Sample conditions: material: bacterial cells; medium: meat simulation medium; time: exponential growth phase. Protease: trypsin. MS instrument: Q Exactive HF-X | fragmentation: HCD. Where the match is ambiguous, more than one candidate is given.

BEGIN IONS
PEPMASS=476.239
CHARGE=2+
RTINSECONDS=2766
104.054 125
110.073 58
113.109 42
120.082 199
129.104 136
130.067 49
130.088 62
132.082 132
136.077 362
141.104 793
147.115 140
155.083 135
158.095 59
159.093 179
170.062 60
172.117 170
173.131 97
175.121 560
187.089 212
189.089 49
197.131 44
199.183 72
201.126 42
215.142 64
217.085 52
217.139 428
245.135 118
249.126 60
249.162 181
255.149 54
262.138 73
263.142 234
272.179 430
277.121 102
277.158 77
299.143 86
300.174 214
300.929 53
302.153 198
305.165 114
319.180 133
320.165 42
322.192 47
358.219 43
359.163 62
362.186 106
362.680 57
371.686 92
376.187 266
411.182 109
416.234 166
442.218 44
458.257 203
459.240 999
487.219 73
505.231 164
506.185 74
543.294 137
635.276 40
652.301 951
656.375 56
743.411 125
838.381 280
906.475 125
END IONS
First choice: LWFENDK, confident, 99%
Mods: none
Calculated monoisotopic mass: 950.4498 Da
Intensity explained: 31%
Bonds covered: 5 of 6
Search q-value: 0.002
Organism: Leuconostoc gelidum
Observed mass: 950.463 Da
Assignments: 120.082 -> imm. F; 129.104 -> y1-H2O; 130.088 -> y1-NH3; 147.115 -> y1; 159.093 -> imm. W; 272.179 -> a2; 300.174 -> b2; 359.163 -> y3-NH3; 376.187 -> y3; 411.182 -> y6-NH3(2+); 487.219 -> y4-H2O; 505.231 -> y4; 635.276 -> y5-NH3; 652.301 -> y5; 838.381 -> y6